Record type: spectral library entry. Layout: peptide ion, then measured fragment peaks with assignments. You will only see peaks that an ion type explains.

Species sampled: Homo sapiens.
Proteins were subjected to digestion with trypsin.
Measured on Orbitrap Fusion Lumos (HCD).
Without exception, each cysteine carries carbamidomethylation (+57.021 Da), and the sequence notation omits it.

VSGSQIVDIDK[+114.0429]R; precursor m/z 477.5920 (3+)
175.1193	319	y1
417.2551	306	y2
459.2256	258	b5
645.3708	295	y4
760.3967	999	y5
859.4737	422	y6
Confidence in the match: 99%

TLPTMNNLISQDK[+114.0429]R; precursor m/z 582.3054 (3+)
187.1437	812	a2
215.1389	210	b2
417.2584	268	y2
558.2371	204	int(PTMNN)
660.3463	144	y4
671.3220	311	int(PTMNNL)
747.3743	999	y5
765.8868	294	y12 2+
860.4555	424	y6
973.5526	107	y7
1087.5820	111	y8
Confidence in the match: 99%

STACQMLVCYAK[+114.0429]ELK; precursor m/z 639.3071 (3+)
161.0920	129	a2
171.0759	194	b2-H2O
189.0862	194	b2
242.1139	184	b3-H2O
260.1967	182	y2
702.4182	258	y5
865.4788	489	y6
1025.5067	999	y7
1124.5787	715	y8
1237.6774	298	y9
Confidence in the match: 99%